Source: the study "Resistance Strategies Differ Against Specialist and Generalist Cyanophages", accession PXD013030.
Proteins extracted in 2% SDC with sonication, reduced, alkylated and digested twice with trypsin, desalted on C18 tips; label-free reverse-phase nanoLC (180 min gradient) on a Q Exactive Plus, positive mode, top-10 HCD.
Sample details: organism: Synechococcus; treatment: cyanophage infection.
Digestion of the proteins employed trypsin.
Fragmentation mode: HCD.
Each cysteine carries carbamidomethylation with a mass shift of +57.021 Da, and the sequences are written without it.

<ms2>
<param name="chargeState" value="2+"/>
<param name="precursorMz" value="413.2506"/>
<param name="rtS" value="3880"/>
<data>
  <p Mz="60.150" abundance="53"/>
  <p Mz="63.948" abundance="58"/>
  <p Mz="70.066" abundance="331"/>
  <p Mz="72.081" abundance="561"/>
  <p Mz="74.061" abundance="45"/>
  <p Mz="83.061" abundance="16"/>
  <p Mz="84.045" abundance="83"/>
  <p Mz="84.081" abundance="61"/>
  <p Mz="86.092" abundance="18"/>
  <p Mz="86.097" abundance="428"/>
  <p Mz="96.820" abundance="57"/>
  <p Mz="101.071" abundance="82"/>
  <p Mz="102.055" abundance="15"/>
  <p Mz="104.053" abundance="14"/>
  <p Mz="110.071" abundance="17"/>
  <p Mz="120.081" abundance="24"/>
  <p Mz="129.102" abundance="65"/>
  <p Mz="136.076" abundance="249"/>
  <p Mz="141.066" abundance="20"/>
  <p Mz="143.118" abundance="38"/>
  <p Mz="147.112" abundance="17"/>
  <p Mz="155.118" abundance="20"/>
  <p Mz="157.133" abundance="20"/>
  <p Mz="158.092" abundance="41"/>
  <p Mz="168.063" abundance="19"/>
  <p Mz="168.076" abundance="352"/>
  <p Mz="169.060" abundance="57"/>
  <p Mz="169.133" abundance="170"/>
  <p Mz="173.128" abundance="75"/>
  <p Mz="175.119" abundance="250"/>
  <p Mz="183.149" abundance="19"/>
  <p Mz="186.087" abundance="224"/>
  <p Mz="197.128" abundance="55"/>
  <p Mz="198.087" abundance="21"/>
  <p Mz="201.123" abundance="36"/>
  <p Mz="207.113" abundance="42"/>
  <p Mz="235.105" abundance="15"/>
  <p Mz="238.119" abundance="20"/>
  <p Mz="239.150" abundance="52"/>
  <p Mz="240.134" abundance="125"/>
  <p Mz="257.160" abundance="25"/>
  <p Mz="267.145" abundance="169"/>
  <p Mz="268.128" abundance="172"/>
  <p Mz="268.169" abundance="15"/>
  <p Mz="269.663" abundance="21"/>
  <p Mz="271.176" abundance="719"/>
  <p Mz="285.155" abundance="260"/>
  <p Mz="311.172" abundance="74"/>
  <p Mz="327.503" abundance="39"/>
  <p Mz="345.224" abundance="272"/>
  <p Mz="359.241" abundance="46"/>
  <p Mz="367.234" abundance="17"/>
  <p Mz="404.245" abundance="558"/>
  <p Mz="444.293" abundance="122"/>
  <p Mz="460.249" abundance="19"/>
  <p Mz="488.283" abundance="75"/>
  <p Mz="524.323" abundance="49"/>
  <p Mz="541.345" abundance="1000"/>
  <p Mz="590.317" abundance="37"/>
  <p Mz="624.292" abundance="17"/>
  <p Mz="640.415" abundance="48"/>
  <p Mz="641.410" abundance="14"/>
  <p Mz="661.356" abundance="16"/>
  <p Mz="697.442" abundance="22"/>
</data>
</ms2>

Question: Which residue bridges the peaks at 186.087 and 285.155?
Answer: The gap equals 99.068 and corresponds to valine (V), which has a residue mass of 99.068.

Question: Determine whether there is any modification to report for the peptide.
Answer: None to report.

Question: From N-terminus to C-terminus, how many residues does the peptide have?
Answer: Residue count: 8.

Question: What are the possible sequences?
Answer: QGVPVAVR (confidence 0.99)

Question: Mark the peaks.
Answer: 541.345 (y_5), 271.176 (y_5²⁺), 72.081 (Imm-V), 404.245 (parent-H2O²⁺), 168.076 (b_2-H2O), 70.066 (Imm-P), 345.224 (y_3), 285.155 (b_3), 175.119 (y_1), 186.087 (b_2), 268.128 (b_3-NH3), 169.133 (internal VP-CO), 267.145 (b_3-H2O), 444.293 (y_4), 84.045 (Imm-Q-NH3), 101.071 (a_1), 169.060 (b_2-NH3), 197.128 (internal VP), 524.323 (y_5-NH3), 640.415 (y_6), 158.092 (a_2), 257.160 (a_3), 367.234 (internal VPVA)

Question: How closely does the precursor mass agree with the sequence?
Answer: Using the theoretical m/z of 413.2507, one obtains an error of -0.2 ppm.

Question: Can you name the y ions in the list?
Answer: y1, y3, y4, y5 and y6.

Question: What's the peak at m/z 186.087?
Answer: Ion b_2 is the peak at m/z 186.087: the first 2 residues (QG), charge 1+.

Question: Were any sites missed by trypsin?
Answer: The peptide contains none.